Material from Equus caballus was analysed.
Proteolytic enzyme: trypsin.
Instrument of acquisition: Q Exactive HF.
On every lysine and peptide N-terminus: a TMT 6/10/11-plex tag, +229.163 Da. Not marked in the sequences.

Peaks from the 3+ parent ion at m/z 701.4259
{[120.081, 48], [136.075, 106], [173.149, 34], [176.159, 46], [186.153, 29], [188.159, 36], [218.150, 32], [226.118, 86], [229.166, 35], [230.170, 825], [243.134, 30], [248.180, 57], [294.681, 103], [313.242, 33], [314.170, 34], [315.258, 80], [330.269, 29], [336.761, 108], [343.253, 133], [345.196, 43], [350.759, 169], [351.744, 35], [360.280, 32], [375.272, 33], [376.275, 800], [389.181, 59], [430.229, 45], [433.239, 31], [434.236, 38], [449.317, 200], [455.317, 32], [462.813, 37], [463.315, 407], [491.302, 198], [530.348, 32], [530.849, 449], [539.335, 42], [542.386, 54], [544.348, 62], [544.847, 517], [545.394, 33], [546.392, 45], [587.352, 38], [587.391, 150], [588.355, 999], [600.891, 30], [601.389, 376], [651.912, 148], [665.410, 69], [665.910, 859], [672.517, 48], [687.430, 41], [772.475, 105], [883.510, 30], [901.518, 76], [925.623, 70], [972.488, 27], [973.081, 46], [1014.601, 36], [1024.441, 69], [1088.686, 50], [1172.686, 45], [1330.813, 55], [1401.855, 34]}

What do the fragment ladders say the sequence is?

Precursor: m/z 701.4259; charge: 3+; neutral mass: 2101.256 Da.

The y-ion series, read from the C-terminus, with a start of 19.018 (water plus a proton):
y1 376.275: +357.257 = K(+229.16)
y2 491.302: +115.027 = D
y3 588.355: +97.053 = P
y5 772.475: +184.120 = maybe A + L/I; order not shown
y6 901.518: +129.043 = E
y7 1014.601: +113.083 = L/I
Subtracting the last y ion from MH+: 1087.66 = an unresolved gap

Reading the b ions from the N-terminus, with a proton (1.007) as the start:
b1 343.253: +342.246 = L/I with the terminal +229.16
b 925.623: +582.370 = an unresolved gap
b 1088.686: +163.063 = Y
b 1330.813: +242.127 = maybe E + L/I; order not shown
b 1401.855: +71.042 = A

The complement of y 588.355 lies 113.06 from b 1401.855: L/I

From these steps alone: L{582.370}YLEALPDK. L is written for L/I.

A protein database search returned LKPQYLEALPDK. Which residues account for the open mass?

K[TMT6plex]PQ accounts for the 582.370 gap (calc. 582.369).
Its calculated mass is 2101.276 Da, and the precursor gives 2101.256.

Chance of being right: 99%
Interpreted peaks:
376.275  y1 +K
491.302  y2 +D
588.355  y3 +P
294.681  y3++
772.475  y5 +AL
901.518  y6 +E
1014.601  y7 +L
587.352  y11+++
343.253  b1 +L
350.759  b2++ +K
925.623  b4 +PQ
463.315  b4++
1088.686  b5 +Y
544.847  b5++
601.389  b6++ +L
1330.813  b7 +E
665.910  b7++
1401.855  b8 +A
883.510  y6-H2O
315.258  a1
672.517  a2
226.118  PQ internal
243.134  LE internal
314.170  LEA internal
389.181  PQY internal
455.317  KP internal
136.075  immonium Y
230.170  whole tag